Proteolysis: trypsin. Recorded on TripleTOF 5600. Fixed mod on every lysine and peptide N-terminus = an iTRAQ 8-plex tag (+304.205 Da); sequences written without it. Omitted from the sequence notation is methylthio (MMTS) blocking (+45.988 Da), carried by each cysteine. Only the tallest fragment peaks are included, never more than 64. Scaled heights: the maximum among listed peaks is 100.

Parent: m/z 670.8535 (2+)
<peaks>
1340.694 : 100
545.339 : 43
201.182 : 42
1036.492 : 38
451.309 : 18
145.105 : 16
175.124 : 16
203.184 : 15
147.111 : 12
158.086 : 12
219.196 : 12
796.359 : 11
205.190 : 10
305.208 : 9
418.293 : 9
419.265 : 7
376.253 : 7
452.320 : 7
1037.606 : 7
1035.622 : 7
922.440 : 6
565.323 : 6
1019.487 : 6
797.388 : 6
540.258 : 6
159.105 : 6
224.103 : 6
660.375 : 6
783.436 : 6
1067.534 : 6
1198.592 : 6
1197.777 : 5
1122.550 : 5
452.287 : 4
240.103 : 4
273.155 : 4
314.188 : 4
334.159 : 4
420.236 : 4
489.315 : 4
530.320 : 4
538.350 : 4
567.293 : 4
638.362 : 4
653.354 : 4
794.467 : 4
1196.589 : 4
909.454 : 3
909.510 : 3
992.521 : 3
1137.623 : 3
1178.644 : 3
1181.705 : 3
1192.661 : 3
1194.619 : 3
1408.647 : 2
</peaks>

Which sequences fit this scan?
NCIDITGVR
Certainty: very high

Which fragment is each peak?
{"y3-NH3": 314.188, "a2": 540.258, "y5": 545.339, "a3": 653.354, "y6": 660.375, "b4": 796.359, "b5": 909.454, "y8": 922.440, "b7": 1067.534, "precursor": 1340.694}

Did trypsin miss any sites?
Missed cleavages: none.

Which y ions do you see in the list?
y5, y6 and y8.

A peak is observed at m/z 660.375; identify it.
m/z 660.375 is y6: the last 6 residues (DITGVR), charge 1+.